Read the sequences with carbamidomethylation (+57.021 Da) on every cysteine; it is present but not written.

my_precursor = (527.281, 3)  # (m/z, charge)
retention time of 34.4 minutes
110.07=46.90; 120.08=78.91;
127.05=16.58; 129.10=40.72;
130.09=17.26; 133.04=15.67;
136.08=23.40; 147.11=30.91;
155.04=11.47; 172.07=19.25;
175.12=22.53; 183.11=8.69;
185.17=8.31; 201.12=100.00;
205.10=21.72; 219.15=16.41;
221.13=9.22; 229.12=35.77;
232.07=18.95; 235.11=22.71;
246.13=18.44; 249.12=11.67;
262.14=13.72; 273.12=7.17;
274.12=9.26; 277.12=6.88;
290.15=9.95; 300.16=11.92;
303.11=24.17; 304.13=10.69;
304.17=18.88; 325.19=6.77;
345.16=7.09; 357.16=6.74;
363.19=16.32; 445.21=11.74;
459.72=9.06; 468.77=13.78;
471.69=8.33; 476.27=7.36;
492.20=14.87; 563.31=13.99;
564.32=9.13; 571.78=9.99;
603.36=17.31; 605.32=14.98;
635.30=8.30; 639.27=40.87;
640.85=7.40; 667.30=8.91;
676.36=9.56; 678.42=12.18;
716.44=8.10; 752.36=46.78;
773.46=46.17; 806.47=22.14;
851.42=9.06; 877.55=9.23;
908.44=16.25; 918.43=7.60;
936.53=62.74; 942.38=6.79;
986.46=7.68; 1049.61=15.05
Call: DLAACIYGLSNVKR (99%)
Chemical formula: C68H114N20O21S
Explained intensity: 36%
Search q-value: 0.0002
Precursor neutral mass: 1578.821 Da
Stretches of unproven order: D1-L2, S10-K13
Peak annotations:
133.04	immonium C(cam)
136.08	immonium Y
175.12	y1
201.12	a2
229.12	b2
300.16	b3
303.11	AAC internal
345.16	ACI internal
468.77	y8 2+
603.36	y5
605.32	y10 2+
640.85	y11 2+
676.36	y12 2+
716.44	y6
773.46	y7
936.53	y8
1049.61	y9

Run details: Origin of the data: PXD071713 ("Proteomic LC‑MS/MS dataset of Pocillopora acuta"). The sample is from Pocillopora acuta. Pools of 10 larvae extracted with TFA and neutralised with Tris, reduced (TCEP), alkylated (chloroacetamide), trypsin-digested and C18-desalted. NanoLC on CSH C18 with a 45 min gradient, Q Exactive HF, positive ESI, Top20 DDA. Sample details: material: whole larvae (pool of 10); time: stage 4 settler. For digestion, trypsin was used. How were the spectra acquired? On Q Exactive HF, using HCD.